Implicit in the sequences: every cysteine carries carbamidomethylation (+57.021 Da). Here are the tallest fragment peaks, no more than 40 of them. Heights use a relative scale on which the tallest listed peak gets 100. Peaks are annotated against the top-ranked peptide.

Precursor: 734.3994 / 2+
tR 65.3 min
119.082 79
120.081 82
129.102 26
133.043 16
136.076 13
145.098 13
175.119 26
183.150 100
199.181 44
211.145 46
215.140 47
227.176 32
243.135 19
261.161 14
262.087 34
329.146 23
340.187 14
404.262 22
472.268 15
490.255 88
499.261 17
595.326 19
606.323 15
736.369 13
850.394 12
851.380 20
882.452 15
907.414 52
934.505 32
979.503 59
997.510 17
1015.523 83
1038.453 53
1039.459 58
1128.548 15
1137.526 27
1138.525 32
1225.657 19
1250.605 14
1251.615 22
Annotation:
120.081: imm(F)
129.102: y1-H2O
136.076: imm(Y)
199.181: a2
227.176: b2
1128.548: y10
Best hit: LLLDGNTLNYFGK, possible
Measured neutral mass: 1466.784 Da

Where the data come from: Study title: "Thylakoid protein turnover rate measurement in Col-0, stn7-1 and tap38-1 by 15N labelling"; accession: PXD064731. The sample was obtained from Arabidopsis thaliana. Experimental condition: strain: Col-0; genotype: wild type; treatment: 15N metabolic labelling. The protease here was trypsin. Fragmentation by HCD; spectra measured on Orbitrap Exploris 240.